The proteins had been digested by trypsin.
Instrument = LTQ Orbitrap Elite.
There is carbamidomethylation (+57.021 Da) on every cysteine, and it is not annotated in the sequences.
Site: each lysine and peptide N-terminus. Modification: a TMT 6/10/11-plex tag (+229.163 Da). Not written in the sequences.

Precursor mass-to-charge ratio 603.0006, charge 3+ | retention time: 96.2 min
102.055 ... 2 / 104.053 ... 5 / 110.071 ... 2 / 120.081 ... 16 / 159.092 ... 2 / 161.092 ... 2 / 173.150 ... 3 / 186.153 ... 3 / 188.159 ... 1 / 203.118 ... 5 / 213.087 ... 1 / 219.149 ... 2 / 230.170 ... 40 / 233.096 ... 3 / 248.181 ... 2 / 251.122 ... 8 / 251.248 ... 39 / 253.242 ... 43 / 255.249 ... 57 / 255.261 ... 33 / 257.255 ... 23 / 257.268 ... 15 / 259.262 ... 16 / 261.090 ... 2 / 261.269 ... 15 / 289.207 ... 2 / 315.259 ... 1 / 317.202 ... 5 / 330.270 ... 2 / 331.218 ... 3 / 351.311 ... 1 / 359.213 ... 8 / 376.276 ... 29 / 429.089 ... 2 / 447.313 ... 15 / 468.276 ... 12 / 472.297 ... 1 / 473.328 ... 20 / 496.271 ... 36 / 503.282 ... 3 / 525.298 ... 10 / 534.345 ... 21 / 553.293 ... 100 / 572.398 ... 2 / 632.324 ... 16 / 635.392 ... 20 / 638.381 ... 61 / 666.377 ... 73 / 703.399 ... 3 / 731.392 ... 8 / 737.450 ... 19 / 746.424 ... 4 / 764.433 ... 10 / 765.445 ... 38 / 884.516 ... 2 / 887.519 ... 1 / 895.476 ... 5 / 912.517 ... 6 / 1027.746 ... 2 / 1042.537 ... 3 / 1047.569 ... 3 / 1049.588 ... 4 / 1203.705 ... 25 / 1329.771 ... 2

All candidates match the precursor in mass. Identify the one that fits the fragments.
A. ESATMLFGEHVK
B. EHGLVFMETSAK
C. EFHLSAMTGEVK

B. The matched b and y ions number 2 for A, 13 for B and 2 for C.

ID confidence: 0.99
Peaks accounted for: 553.293 b3, 666.377 b4, 638.381 a4, 230.170 cleaved tag, 765.445 b5, 496.271 b2, 376.276 y1, 534.345 y3, 635.392 y4, 737.450 a5, 120.081 imm F, 447.313 y2, 468.276 a2, 525.298 a3, 764.433 y5, 359.213 b1, 912.517 b6, 895.476 y6, 104.053 imm M, 746.424 y5-H2O, 331.218 a1, 1042.537 y7, 233.096 internal ME-CO, 261.090 internal ME, 110.071 imm H, 884.516 a6, 102.055 imm E